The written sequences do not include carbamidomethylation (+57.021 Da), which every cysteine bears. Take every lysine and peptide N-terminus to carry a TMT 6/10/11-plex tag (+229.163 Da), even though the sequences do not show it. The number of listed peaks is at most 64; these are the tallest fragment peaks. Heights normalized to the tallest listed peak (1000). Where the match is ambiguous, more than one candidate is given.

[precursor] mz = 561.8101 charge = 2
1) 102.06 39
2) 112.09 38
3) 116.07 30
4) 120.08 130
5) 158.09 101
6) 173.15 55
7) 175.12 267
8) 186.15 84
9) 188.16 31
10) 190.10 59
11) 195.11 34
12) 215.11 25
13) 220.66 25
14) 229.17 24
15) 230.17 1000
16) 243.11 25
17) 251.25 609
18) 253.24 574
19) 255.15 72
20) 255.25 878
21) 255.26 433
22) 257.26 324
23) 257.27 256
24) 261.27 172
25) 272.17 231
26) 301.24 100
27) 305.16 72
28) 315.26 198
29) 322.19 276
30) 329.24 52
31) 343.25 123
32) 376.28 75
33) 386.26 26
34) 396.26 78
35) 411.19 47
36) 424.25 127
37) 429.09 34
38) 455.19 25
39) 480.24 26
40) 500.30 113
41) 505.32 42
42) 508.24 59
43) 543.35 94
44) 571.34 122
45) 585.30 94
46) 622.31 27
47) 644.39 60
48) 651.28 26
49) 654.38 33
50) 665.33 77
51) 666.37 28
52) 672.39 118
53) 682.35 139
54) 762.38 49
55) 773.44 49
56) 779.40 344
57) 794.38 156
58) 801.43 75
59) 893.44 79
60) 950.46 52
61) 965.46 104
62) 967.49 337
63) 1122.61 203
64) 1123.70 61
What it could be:
- VGGGATEFR (confidence 99%)
PTMs: only the fixed ones | Formula: C46[13C]4H80N13[15N]O15 | Monoisotopic mass: 1121.6032 Da | Backbone bonds with an ion: 7 of 8 | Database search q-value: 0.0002 | From protein: Urocanate hydratase (A0A3Q2CGQ3) | Species: Cyprinodon variegatus | Residues whose order the peaks leave open: none
Fragment annotation:
- 230.17: intact tag
- 322.19: y2
- 175.12: y1
- 1122.61: precursor
- 794.38: y8
- 120.08: immonium F
- 571.34: b5
- 672.39: b6
- 500.30: b4
- 158.09: y1-NH3
- 301.24: a1
- 543.35: a5
- 801.43: b7
- 305.16: y2-NH3
- 644.39: a6
- 329.24: b1
- 773.44: a7
- 102.06: immonium E
- 112.09: immonium R-NH3
- 654.38: b6-H2O
- 386.26: b2

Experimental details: The biological source of the sample is Cyprinodon variegatus. Recorded for this sample: run type: fraction series; material: liver; sex: male; TMT mix: 5 ethinyl estradiol 100 ng/L pools and 5 solvent control (DMSO) pools; time: 7 days exposure. The protease used was trypsin. Acquisition instrument: LTQ Orbitrap Elite.